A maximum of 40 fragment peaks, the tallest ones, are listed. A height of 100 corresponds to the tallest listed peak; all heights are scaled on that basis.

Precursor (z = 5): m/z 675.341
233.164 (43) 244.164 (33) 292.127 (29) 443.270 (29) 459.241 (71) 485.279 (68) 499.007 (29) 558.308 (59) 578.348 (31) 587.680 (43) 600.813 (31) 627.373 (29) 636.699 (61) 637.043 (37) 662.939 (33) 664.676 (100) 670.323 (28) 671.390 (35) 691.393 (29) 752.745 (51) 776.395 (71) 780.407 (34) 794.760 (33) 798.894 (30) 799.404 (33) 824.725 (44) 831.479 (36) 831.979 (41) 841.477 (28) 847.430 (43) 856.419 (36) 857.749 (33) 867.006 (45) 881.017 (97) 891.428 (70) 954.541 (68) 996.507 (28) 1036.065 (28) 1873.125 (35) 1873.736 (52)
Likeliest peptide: ASEPAGGPRREDIVDTM[+15.9949]VFKPSDVMLVHFR [55%]; or another sequence or form [45%]
Interpreted peaks:
459.241 y3
558.308 y4
671.390 y5
600.813 y10 2+
824.725 b23 3+
857.749 b24 3+

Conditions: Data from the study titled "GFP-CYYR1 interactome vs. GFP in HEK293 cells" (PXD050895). Organism(s): Homo sapiens. Sample details: strain: HEK293; material: cell lysate; extract: GFP-Trap affinity pull-down. Protease: trypsin. The measurements used Q Exactive HF-X as the mass spectrometer and HCD for fragmentation.